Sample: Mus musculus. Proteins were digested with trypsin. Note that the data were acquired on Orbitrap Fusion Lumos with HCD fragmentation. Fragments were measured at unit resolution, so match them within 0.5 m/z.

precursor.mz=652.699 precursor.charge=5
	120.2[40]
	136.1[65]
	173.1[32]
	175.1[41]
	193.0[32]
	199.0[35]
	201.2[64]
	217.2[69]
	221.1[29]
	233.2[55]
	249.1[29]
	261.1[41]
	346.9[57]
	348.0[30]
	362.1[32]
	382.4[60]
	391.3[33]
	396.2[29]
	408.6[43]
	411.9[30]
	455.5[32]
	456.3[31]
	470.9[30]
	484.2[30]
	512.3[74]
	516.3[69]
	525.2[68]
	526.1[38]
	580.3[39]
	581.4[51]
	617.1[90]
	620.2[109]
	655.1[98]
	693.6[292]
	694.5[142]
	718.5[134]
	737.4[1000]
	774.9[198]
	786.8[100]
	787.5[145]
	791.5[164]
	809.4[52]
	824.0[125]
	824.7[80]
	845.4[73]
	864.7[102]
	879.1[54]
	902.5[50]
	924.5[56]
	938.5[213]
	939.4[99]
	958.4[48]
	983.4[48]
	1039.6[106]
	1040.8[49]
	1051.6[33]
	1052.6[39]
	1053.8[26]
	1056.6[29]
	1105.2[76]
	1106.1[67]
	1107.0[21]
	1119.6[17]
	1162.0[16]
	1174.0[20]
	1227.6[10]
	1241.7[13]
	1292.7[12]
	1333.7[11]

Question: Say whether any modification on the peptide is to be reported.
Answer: No modifications to list.

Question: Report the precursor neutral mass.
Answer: That works out to 3258.459 Da: (m/z − 1.00728) × 5.

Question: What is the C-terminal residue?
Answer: The residue is arginine (R).

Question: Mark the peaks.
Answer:
immonium F: 120.2
immonium Y: 136.1
y1: 175.1
a2: 193.0
b2: 221.1
b7++: 396.2
y8++: 516.3
y4: 581.4
y15+++ or y10++: 617.1
y16+++: 655.1
y17+++: 693.6
y12++: 718.5
y18+++: 737.4
y19+++: 774.9
y13++: 786.8
b7: 791.5
y20+++: 824.0
y15++: 924.5
b8: 938.5
b8 isotope: 939.4
y17++: 1039.6
b9: 1051.6
y18++: 1105.2

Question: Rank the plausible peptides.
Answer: GYDRDIAFIMDDFQHAMSDSEAYHLRR
Confidence: very high, 99%

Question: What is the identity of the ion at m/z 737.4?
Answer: The peak at m/z 737.4 is y18+++: the last 18 residues (MDDFQHAMSDSEAYHLRR), charge 3+.